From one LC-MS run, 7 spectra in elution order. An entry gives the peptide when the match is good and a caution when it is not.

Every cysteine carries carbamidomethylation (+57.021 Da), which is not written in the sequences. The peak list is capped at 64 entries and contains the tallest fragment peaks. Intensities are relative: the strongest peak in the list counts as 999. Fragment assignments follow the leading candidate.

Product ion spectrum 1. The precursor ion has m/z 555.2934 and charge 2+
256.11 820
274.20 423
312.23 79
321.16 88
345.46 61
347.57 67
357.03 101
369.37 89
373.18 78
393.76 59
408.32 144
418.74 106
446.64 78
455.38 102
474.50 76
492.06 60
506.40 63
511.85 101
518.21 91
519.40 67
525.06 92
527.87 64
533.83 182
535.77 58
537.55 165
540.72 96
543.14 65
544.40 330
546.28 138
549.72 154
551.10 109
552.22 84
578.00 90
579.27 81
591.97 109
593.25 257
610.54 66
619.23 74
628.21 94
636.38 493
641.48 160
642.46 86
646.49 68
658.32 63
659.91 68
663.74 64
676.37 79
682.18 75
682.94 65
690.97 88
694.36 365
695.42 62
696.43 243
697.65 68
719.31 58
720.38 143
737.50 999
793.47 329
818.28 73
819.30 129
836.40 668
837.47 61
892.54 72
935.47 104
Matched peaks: y7 at 737.50, b3-18 at 256.11, y8 at 836.40, y6 at 636.38, b3 at 274.20, y4 at 408.32, y7-17 at 720.38, p-18^2 at 546.28, y8^2 at 418.74, y9 at 935.47, y10^2 at 511.85, y7^2 at 369.37, y3 at 321.16, y5 at 579.27, b4 at 373.18, b5 at 474.50, y8 isotope at 837.47, y7-18 at 719.31
Candidates:
1. SSVVTGK[Carbamyl]SSSK (0.85)
Calculated monoisotopic mass: 1108.5724 Da
Matched intensity: 48%
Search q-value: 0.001
Species: Caenorhabditis elegans

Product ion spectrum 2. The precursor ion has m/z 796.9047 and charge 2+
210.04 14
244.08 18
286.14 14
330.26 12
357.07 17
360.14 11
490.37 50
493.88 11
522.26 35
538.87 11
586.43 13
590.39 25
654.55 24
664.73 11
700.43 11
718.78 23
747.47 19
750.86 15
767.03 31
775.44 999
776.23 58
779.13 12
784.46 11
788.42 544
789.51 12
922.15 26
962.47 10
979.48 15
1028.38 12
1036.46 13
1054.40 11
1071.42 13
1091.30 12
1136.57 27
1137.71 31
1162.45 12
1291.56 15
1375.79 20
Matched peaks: y8^2 at 490.37, y4 at 522.26, y10^2 at 590.39
Candidates:
1. LK[Carbamyl]EAETRAEFAER (0.40)

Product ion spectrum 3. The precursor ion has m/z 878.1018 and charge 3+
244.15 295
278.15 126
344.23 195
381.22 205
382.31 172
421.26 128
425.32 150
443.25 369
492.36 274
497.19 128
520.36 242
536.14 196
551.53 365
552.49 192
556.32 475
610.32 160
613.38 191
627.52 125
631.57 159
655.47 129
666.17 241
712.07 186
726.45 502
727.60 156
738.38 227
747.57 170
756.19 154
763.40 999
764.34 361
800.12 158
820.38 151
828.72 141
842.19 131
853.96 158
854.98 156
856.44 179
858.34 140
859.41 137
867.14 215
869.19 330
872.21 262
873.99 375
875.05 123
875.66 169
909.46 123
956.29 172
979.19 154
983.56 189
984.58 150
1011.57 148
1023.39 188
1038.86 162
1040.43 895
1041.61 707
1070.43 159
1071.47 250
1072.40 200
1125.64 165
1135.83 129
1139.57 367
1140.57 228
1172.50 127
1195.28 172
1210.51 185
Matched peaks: y7 at 763.40, y9 at 1040.43, y9 isotope at 1041.61, b8 at 726.45, b6 at 556.32, b5 at 443.25, y10 at 1139.57, y7 isotope at 764.34, b16-18^2 at 869.19, y2 at 244.15, b10^2 at 492.36, y10 isotope at 1140.57, y3 at 381.22, b4 at 344.23, b7 at 613.38, b10 at 983.56, y11 at 1210.51, b12^2 at 631.57, b8 isotope at 727.60, b10 isotope at 984.58
Candidates:
1. AGSKVIGIQEYDCAVYNPDGIHPK with an M+1 precursor (0.99)
Calculated monoisotopic mass: 2630.2799 Da
Matched intensity: 48%
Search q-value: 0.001
Species: Caenorhabditis elegans

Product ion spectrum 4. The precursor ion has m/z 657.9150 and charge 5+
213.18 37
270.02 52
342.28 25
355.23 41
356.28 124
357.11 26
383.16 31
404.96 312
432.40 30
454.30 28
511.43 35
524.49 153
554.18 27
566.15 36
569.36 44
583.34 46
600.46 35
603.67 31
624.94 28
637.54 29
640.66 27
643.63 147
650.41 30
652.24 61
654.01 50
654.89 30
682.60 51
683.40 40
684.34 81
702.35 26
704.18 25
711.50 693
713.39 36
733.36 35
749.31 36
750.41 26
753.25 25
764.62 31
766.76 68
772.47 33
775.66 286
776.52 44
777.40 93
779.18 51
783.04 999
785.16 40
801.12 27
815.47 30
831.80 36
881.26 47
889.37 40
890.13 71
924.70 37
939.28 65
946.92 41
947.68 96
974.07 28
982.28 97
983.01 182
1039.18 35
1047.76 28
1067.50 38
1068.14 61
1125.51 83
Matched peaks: y22^3 at 783.04, b6 at 711.50, b7^2 at 404.96, y14^2 at 775.66, b6^2 or y3-18 at 356.28, y18^2 at 982.28, y21^2 at 1125.51, b5 at 583.34, y19^2 at 1039.18, y5 at 650.41
Candidates:
1. LHCTAQPMPDGLADDIEGGTVNARDEFKAR with an M+1 precursor (0.98)
Calculated monoisotopic mass: 3283.5350 Da
Matched intensity: 51%
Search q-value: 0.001
Species: Caenorhabditis elegans

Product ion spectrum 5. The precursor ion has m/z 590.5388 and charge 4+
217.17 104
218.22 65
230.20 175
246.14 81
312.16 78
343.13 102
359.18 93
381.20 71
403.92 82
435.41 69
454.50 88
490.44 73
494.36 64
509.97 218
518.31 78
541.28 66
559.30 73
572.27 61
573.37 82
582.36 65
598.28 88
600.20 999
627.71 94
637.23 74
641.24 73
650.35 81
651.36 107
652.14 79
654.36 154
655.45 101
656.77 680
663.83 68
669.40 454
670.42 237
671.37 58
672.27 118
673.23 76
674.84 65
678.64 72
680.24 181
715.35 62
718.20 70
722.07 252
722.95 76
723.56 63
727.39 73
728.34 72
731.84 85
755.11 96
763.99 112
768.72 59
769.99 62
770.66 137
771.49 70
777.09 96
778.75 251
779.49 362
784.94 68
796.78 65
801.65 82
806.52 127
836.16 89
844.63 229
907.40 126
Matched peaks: y9^2 at 600.20, y10^2 at 656.77, y5 at 669.40, y11^2 at 722.07, y5 isotope at 670.42, y13^2 at 844.63, y6 at 806.52, y7 at 907.40, b6 at 672.27, y5-18 at 651.36, b2 at 217.17, y7^2 at 454.50, y6^2 at 403.92, b3-18 at 312.16, y8^2 at 518.31, b5 at 559.30, y3 at 435.41, b5-18 at 541.28
Candidates:
1. ESLN[Deamidated]NLMNMLYQTHPHFIR (0.50)
2. ESLNN[Deamidated]LMNMLYQTHPHFIR (0.45)
Species: Caenorhabditis elegans

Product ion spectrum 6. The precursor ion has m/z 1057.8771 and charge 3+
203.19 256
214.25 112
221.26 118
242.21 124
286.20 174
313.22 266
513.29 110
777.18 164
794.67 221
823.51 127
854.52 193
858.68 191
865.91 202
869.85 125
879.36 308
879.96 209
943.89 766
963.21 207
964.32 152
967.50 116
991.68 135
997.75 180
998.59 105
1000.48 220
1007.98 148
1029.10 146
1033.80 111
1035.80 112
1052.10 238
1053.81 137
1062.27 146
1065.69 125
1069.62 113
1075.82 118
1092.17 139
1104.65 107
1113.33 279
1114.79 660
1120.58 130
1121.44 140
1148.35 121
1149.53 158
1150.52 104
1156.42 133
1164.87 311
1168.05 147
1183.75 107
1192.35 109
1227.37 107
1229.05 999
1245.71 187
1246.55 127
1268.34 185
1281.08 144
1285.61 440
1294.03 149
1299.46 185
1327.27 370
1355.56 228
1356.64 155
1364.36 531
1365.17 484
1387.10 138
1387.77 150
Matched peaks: b23^2 at 1229.05, b17^2 or y9 at 943.89, b21^2 at 1114.79, y13 or b24^2 at 1285.61, b25-18^2 at 1327.27, b22^2 at 1164.87, y3-18 at 313.22, y2 at 203.19, p-18^3 at 1052.10, b18^2 at 1000.48, b16^2 at 879.96, b11 at 1245.71, b19^2 at 1029.10, b18-18^2 at 991.68, b11 isotope at 1246.55, b15^2 at 823.51
Candidates:
1. FASYAHRLSPDEVN[Deamidated]GLQIGGDVEITGIQLA (0.70)
2. FASYAHRLSPDEVNGLQIGGDVEITGIQLA with an M+1 precursor (0.15)

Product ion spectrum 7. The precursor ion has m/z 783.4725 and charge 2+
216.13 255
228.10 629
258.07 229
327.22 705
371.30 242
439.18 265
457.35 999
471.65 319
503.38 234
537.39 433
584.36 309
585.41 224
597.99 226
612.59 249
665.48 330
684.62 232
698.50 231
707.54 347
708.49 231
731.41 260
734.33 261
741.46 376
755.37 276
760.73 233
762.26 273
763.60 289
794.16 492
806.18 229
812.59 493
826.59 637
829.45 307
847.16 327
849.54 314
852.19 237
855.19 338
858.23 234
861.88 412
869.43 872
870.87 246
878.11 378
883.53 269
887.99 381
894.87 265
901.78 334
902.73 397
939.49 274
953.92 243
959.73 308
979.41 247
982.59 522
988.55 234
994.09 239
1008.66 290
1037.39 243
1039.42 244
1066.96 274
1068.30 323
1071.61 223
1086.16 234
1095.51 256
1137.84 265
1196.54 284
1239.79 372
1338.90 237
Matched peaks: y4 at 457.35, y8 at 869.43, b3 at 327.22, b2 at 228.10, y9 at 982.59, y7 at 812.59, y6 at 741.46, y12 at 1239.79, b6 at 584.36, y13 at 1338.90
Candidates:
1. NLVSGILGAIK[Carbamyl]PVNK (0.55)
2. NLVSGILGAIKPVNK[Carbamyl] (0.05)

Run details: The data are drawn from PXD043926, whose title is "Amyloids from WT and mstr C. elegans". The biological source of the sample is Caenorhabditis elegans. The sample: strain: N2; genotype: wild type; material: whole worms; time: young adult; extract: amyloid enrichment (water-recovered, NaCl-precipitated insoluble fraction). Peptides were produced with trypsin as the protease. Note that the data were acquired on Orbitrap Fusion Lumos with HCD fragmentation. Fragment m/z values are accurate only to about 0.5.